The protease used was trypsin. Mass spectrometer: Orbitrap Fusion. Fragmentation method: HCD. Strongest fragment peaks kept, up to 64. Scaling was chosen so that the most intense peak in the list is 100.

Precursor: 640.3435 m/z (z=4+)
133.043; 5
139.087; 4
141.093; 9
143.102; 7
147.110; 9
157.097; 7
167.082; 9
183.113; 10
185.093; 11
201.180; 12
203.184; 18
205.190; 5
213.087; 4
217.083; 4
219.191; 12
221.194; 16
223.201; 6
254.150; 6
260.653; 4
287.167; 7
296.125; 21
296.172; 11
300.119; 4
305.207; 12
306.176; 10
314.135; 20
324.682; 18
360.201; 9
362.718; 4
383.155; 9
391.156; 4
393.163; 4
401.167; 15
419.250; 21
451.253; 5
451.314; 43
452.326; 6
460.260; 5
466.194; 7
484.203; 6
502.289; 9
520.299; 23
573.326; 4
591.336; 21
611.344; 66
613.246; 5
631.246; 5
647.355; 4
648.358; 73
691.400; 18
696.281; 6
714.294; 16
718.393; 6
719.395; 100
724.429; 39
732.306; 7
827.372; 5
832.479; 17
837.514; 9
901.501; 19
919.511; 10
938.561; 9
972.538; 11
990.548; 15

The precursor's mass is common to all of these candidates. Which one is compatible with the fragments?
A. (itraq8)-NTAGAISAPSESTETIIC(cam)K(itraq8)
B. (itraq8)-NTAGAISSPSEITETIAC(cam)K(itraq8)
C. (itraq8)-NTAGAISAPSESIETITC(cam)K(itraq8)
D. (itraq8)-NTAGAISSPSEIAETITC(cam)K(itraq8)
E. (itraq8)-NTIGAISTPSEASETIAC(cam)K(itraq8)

Option A. Looking at matched b and y ions, we get 15 for A, 10 for B, 11 for C, 10 for D and 5 for E.

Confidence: near certain
Annotated peaks: 133.043 is imm C(cam), 157.097 is int(PS-CO), 167.082 is int(PS-H2O), 185.093 is int(PS), 217.083 is int(SE), 296.125 is int(PSE-H2O), 306.176 is y2^2, 314.135 is int(PSE), 362.718 is y3^2, 401.167 is int(PSES), 419.250 is b1, 451.314 is y1, 502.289 is b2-H2O, 520.299 is b2, 573.326 is b3-H2O, 591.336 is b3, 611.344 is y2, 648.358 is b4, 691.400 is a5, 719.395 is b5, 724.429 is y3, 832.479 is b6, 837.514 is y4, 901.501 is b7-H2O, 919.511 is b7, 938.561 is y5, 972.538 is b8-H2O, 990.548 is b8